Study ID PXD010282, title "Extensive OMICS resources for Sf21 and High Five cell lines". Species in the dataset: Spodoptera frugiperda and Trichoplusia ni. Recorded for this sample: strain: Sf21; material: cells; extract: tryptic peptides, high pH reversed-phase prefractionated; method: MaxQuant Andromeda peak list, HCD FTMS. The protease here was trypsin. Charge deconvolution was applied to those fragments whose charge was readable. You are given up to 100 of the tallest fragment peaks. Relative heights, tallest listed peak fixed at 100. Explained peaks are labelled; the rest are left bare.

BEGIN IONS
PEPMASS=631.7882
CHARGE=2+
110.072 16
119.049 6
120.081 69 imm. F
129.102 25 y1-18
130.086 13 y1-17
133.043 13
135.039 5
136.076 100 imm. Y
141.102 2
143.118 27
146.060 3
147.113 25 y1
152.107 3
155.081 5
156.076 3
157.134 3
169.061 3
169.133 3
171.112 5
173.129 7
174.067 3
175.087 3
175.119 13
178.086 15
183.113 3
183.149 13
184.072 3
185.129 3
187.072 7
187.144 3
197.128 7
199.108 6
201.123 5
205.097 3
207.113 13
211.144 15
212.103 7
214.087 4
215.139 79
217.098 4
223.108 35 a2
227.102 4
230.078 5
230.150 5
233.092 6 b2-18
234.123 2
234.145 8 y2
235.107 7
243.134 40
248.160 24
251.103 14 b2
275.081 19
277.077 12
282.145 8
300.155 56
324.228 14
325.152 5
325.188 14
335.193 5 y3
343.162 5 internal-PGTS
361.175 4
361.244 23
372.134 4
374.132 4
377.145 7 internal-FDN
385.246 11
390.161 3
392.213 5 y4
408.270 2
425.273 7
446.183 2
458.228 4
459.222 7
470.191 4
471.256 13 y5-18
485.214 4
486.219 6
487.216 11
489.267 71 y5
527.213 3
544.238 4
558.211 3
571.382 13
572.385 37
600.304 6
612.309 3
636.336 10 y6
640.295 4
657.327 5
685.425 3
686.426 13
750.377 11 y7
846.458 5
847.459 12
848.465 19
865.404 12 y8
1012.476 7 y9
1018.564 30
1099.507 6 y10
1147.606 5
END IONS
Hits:
- YSFDNFPGTSK [0.99]
Mods: none
Elemental formula: C58H79N13O19
Theoretical neutral mass: 1261.5615 Da
Mass error: +0.3 ppm
Bonds covered: 10 of 10
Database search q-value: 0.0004
Observed mass: 1261.562 Da
Order taken from the database: none